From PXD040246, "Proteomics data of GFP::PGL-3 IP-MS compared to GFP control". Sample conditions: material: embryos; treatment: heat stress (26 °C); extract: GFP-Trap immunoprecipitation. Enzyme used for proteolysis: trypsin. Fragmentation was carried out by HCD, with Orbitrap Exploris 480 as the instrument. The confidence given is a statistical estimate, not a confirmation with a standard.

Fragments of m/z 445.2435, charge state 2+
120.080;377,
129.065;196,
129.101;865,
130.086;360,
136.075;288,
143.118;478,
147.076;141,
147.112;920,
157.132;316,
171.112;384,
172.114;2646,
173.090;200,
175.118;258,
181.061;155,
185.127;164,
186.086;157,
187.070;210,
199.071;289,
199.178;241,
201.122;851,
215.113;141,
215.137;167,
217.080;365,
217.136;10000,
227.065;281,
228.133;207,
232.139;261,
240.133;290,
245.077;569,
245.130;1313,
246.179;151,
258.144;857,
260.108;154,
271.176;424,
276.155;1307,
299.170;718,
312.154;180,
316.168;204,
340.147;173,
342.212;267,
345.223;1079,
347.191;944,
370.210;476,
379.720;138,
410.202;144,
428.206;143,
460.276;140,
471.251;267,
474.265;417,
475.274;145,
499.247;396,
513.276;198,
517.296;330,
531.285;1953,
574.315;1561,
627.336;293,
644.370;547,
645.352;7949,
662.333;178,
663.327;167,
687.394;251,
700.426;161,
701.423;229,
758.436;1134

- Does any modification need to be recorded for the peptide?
  Nope.

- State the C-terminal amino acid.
  The residue is lysine (K).

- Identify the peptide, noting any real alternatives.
  MIAGGLAEK
Probability correct: 99%
Also possible: none found

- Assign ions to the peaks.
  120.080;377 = n/a,
129.065;196 = internal-AG,
129.101;865 = y1-H2O,
130.086;360 = y1-NH3,
136.075;288 = n/a,
143.118;478 = internal-GL-CO,
147.076;141 = n/a,
147.112;920 = y1,
157.132;316 = internal-IA-CO,
171.112;384 = internal-GL,
172.114;2646 = n/a,
173.090;200 = n/a,
175.118;258 = n/a,
181.061;155 = n/a,
185.127;164 = internal-IA,
186.086;157 = internal-AGG,
187.070;210 = n/a,
199.071;289 = n/a,
199.178;241 = n/a,
201.122;851 = n/a,
215.113;141 = n/a,
215.137;167 = n/a,
217.080;365 = n/a,
217.136;10000 = a2,
227.065;281 = n/a,
228.133;207 = internal-GGL,
232.139;261 = n/a,
240.133;290 = n/a,
245.077;569 = n/a,
245.130;1313 = b2,
246.179;151 = n/a,
258.144;857 = y2-H2O,
260.108;154 = n/a,
271.176;424 = n/a,
276.155;1307 = y2,
299.170;718 = internal-IAGG,
312.154;180 = n/a,
316.168;204 = b3,
340.147;173 = n/a,
342.212;267 = n/a,
345.223;1079 = n/a,
347.191;944 = y3,
370.210;476 = n/a,
379.720;138 = y8²⁺,
410.202;144 = n/a,
428.206;143 = n/a,
460.276;140 = y4,
471.251;267 = n/a,
474.265;417 = n/a,
475.274;145 = n/a,
499.247;396 = n/a,
513.276;198 = n/a,
517.296;330 = y5,
531.285;1953 = n/a,
574.315;1561 = y6,
627.336;293 = y7-H2O,
644.370;547 = n/a,
645.352;7949 = y7,
662.333;178 = n/a,
663.327;167 = n/a,
687.394;251 = n/a,
700.426;161 = n/a,
701.423;229 = n/a,
758.436;1134 = y8

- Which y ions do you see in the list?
  y1, y2, y3, y4, y5, y6, y7 and y8.

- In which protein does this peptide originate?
  ABC transporter domain-containing protein (abcf-2, G5EFG4), residues 364 to 372 (shared; other genes: 1).

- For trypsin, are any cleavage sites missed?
  The peptide contains none.